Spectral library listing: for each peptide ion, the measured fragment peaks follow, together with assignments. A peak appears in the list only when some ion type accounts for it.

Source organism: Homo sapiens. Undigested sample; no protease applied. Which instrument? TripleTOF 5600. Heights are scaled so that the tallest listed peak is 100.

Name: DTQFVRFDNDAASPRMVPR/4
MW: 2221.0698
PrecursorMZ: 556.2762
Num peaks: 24
189.083 23 a2
217.081 46 b2
272.165 20 y2
327.135 18 b3-H2O
403.244 12 int FVR
419.202 15 int RFD
502.270 16 y4
544.614 19 y14 3+
553.252 12 b9-H2O 2+
577.636 45 y15 3+
626.663 13 y16 3+
669.345 73 y17 3+
669.671 46 y17 3+ M+1
730.358 20 b6-NH3
738.422 15 y6-NH3
747.367 26 b6
842.474 20 y7
984.538 44 y9
1099.535 25 y10
1475.732 23 y13
1730.852 58 y15
1877.952 51 y16
1988.007 86 y17-H2O
2005.990 100 y17
Assignment confidence: 99%

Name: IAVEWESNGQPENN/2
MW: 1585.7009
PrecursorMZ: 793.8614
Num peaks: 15
247.098 25 y2
341.145 27 int PEN
456.171 51 y4-NH3
473.203 100 y4
532.206 10 int EWES
599.327 18 b5
700.361 14 a6
728.347 11 b6
815.384 15 b7
929.434 14 b8
986.479 11 b9
1096.508 31 b10-H2O
1193.542 12 b11-H2O
1211.533 22 b11
1340.638 8 b12
Assignment confidence: 99%

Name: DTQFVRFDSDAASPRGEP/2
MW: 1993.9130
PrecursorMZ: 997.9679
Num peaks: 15
258.105 23 int DAA
492.215 15 b4
784.409 73 y8
986.445 41 y10
992.436 78 b8-NH3
1009.477 100 b8
1096.494 31 b9
1101.486 31 y11
1248.557 26 y12
1282.565 13 b11
1387.613 13 y13-NH3
1422.673 27 b13-H2O
1440.655 24 b13
1486.646 14 y14-NH3
1879.856 90 b17
Assignment confidence: 99%

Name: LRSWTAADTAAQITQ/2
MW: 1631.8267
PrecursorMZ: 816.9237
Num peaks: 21
101.073 18 imm Q
147.077 49 y1
248.125 45 y2
343.196 15 y3-H2O
361.206 17 y3
715.388 23 b6
786.417 19 b7
901.424 20 y9-NH3
901.454 40 b8
984.487 45 b9-H2O
1002.509 58 b9
1045.539 16 a10
1055.545 24 b10-H2O
1073.524 37 b10
1116.569 43 a11
1144.579 27 b11
1244.644 50 a12
1272.637 80 b12
1357.714 64 a13
1385.715 100 b13
1486.767 44 b14
Assignment confidence: 99%